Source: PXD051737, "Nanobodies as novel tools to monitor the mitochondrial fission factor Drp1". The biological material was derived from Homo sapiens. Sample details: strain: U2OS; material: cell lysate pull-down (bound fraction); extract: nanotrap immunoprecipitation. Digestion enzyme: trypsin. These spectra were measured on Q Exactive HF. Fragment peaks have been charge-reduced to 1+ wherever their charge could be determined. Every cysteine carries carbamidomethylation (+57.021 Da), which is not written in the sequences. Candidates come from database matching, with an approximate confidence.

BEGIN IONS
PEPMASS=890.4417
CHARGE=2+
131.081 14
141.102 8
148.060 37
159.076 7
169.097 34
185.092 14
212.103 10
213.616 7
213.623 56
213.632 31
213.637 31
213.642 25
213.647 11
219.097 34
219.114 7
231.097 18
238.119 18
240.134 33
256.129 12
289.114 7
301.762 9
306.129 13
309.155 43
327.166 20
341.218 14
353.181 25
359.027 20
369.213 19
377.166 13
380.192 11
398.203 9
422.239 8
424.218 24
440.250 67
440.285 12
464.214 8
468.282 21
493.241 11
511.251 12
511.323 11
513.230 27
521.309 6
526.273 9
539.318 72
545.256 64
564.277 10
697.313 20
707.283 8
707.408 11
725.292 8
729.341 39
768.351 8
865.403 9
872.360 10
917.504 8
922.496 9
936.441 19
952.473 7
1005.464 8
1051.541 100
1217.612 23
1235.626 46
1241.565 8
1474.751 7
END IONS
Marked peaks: y(1) at 148.060; y(2) at 219.097; y(3) at 306.129; y(4) at 377.166; y(6) at 545.256; y(8) at 729.341; y(13) at 1241.565; b(5) at 468.282; b(6) at 539.318; b(8) at 707.408; b(10) at 922.496; b(11) at 1051.541; b(13) at 1235.626; b(16) at 1474.751; b(6)-H2O at 521.309; b(13)-H2O at 1217.612; a(5) at 440.285; a(6) at 511.323; int PSA-H2O at 238.119; int APA at 240.134; int PSA at 256.129; int APAS at 327.166; int PSPA at 353.181; int PSAL at 369.213; int PAASA at 398.203; int PSPAA at 424.218; int PSALA at 440.250; int PSPAAS at 511.251; int PASQE at 513.230
Call: VPSALAPASQEPSPAASAE
Est. probability: 99%
Chemical formula: C76H122N20O29; Calculated mass: 1778.8687 Da; From protein: Dynamin-1-like protein (DNM1L, O00429); Residues: 536-554; Protein's organism: Homo sapiens; Termini: one end was not made by the enzyme; Order taken from the database: V1-L5, P7-A8, S9-Q10, P12-S13, P14-A15